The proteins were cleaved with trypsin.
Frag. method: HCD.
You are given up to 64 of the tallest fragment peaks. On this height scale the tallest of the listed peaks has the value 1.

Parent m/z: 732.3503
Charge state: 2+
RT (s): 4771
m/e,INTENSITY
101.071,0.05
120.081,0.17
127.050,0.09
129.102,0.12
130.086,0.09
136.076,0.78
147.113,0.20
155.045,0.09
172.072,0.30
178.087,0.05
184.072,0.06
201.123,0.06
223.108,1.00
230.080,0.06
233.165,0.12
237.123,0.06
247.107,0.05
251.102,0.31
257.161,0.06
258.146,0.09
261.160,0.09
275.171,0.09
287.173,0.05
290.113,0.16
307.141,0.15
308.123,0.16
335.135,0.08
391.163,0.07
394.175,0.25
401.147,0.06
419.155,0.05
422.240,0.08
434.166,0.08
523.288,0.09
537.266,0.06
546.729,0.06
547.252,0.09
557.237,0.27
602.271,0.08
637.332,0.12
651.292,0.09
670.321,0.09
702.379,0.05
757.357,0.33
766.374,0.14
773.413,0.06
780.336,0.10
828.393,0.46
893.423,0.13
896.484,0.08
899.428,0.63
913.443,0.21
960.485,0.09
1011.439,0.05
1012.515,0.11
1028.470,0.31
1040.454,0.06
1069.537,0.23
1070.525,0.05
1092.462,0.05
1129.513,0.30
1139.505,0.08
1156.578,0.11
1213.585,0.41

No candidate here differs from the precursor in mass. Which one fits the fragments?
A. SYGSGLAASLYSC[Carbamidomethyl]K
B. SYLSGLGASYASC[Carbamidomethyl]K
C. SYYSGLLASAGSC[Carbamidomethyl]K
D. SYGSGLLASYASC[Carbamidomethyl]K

Choice A (SYGSGLAASLYSC[Carbamidomethyl]K). b and y ions with a match: 15 for A, 6 for B, 6 for C and 11 for D.

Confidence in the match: 99%
Ion assignments: 129.102 is y1-H2O | 130.086 is y1-NH3 | 136.076 is Y immonium | 147.113 is y1 | 201.123 is internal SL | 223.108 is a2 | 251.102 is b2 | 258.146 is internal SGL | 290.113 is b3-H2O | 307.141 is y2 | 308.123 is b3 | 394.175 is y3 | 434.166 is b5-H2O | 547.252 is b6-H2O | 557.237 is y4 | 670.321 is y5 | 757.357 is y6 | 828.393 is y7 | 899.428 is y8 | 1012.515 is y9 | 1069.537 is y10 | 1070.525 is b11 | 1156.578 is y11 | 1213.585 is y12